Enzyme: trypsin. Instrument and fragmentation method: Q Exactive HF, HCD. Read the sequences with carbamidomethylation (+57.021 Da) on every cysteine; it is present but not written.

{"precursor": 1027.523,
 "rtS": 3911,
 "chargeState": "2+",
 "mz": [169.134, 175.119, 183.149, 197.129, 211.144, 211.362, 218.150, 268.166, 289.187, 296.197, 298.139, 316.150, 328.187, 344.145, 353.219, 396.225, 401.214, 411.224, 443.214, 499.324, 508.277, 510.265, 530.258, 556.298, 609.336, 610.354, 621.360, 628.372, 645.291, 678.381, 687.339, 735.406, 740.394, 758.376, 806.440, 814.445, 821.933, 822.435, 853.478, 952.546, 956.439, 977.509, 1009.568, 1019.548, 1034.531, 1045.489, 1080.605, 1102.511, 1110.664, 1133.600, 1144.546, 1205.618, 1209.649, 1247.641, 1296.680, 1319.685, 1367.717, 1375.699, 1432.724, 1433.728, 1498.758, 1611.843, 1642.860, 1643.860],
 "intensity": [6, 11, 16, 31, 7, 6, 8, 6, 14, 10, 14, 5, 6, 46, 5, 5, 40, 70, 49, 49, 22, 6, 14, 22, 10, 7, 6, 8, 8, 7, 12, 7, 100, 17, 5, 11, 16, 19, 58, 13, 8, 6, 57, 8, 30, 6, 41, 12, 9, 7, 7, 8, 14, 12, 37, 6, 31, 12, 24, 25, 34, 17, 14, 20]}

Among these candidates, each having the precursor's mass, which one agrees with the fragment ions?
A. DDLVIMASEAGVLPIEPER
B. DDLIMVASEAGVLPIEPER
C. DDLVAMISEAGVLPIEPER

Candidate A.

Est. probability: 0.99
Matched peaks:
ion	m/z
y1 +R	175.119
y3 +PE	401.214
y4 +E	530.258
y6 +PI	740.394
y7 +L	853.478
y8 +V	952.546
y9 +G	1009.568
y10 +A	1080.605
y11 +E	1209.649
y12 +S	1296.680
y13 +A	1367.717
y14 +M	1498.758
y15 +I	1611.843
b3 +DDL	344.145
b4 +V	443.214
b5 +I	556.298
b6 +M	687.339
b7 +A	758.376
b10 +SEA	1045.489
b11 +G	1102.511
b9-H2O	956.439
a3	316.150
internal-LP-CO	183.149
internal-LP	211.144
internal-DLV	328.187